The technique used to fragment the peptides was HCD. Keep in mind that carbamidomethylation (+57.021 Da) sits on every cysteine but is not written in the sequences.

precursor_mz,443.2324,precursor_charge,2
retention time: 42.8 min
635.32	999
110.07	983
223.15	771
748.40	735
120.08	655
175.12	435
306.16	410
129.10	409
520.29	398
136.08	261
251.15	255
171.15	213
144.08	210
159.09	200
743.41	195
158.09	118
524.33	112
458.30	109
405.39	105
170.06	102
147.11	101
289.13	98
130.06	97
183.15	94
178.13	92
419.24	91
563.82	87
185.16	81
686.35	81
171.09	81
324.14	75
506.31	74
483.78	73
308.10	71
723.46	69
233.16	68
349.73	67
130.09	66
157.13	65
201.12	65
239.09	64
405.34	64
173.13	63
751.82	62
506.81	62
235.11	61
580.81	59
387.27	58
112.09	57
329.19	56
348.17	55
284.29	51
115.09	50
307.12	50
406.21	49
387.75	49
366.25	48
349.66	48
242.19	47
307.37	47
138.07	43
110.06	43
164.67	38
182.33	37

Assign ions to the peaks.
y1 +R: 175.12
y2 +M: 306.16
y3 +I: 419.24
y4 +T: 520.29
y5 +D: 635.32
y6 +I: 748.40
b2 +HI: 251.15
y1-NH3: 158.09
y2-NH3: 289.13
b3-H2O: 348.17
a2: 223.15
H immonium: 110.07
R-NH3 immonium: 112.09

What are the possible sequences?
* HIDTIMR [0.99]